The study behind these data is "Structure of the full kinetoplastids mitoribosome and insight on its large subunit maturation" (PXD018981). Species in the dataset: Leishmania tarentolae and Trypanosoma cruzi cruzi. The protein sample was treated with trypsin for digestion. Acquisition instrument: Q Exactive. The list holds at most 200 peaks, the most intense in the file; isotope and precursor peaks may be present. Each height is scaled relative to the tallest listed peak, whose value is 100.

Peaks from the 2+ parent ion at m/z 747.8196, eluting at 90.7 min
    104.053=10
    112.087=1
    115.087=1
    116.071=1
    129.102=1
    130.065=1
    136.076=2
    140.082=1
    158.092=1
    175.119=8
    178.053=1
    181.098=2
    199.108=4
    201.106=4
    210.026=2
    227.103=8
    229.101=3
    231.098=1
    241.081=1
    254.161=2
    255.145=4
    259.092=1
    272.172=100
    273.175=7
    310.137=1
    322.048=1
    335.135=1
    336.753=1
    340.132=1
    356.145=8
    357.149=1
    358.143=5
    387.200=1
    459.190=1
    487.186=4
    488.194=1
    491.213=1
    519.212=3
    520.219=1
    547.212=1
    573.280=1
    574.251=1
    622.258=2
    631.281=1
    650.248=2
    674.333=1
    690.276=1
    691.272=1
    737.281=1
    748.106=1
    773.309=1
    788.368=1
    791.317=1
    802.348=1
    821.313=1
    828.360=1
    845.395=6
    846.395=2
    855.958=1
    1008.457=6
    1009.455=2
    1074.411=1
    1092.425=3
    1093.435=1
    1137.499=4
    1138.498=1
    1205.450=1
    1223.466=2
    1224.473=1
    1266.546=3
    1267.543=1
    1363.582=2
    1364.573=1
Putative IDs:
* MPEEYGNTWDPR | 99%
Modified residues: none
Formula: C65H91N17O22S
Error: +0.1 ppm
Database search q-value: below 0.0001
From protein: Uncharacterized protein (LtaPh_3224700, A0A640KQ02)
Residues whose order the peaks leave open: none
What each peak is: 104.05 (imm. M), 112.09 (imm. R-NH3), 136.08 (imm. Y), 158.09 (y1-NH3), 175.12 (y1), 199.11 (internal-PE-CO), 201.11 (a2), 227.10 (internal-PE), 229.10 (b2), 231.10 (internal-EE-CO), 241.08 (internal-EE-H2O), 254.16 (y2-H2O), 255.15 (y2-NH3), 259.09 (internal-EE), 272.17 (y2), 273.18 (y2 13C), 335.14 (internal-YGN), 340.13 (b3-H2O), 356.15 (internal-PEE), 357.15 (internal-PEE 13C), 358.14 (b3), 387.20 (y3), 459.19 (a4), 487.19 (b4), 488.19 (b4 13C), 519.21 (internal-PEEY), 520.22 (internal-PEEY 13C), 573.28 (y4), 622.26 (a5), 650.25 (b5), 674.33 (y5), 690.28 (internal-PEEYGN), 788.37 (y6), 821.31 (b7), 828.36 (y7-NH3), 845.40 (y7), 846.40 (y7 13C), 1008.46 (y8), 1009.46 (y8 13C), 1137.50 (y9), 1138.50 (y9 13C), 1205.45 (b10-H2O), 1223.47 (b10), 1224.47 (b10 13C), 1266.55 (y10), 1267.54 (y10 13C), 1363.58 (y11), 1364.57 (y11 13C)